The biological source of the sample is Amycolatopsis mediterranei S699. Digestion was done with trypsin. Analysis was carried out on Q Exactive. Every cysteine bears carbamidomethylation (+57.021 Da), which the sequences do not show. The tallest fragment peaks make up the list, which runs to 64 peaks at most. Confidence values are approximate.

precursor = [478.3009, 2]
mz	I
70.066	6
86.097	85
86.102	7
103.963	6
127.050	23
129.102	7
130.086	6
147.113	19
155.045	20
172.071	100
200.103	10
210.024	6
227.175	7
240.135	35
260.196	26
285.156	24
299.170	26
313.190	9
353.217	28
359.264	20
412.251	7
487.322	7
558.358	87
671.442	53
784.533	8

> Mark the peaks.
{"147.113": "y1 +K", "260.196": "y2 +L", "359.264": "y3 +V", "487.322": "y4 +Q", "558.358": "y5 +A", "671.442": "y6 +L", "784.533": "y7 +L", "172.071": "b2 +GN", "285.156": "b3 +L", "129.102": "y1-18", "130.086": "y1-17", "155.045": "b2-17", "200.103": "internal-AQ", "227.175": "internal-LL", "299.170": "internal-AQV", "86.097": "Imm-L/I"}

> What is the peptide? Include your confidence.
GNLLAQVLK (confidence 0.99)

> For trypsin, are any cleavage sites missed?
None present.

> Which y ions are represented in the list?
y1, y2, y3, y4, y5, y6 and y7.

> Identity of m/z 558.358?
The signal at m/z 558.358 is annotated y5: the last 5 residues (AQVLK), charge 1+.

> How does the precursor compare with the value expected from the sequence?
We calculate m/z 478.3004, so the error is +1.1 ppm.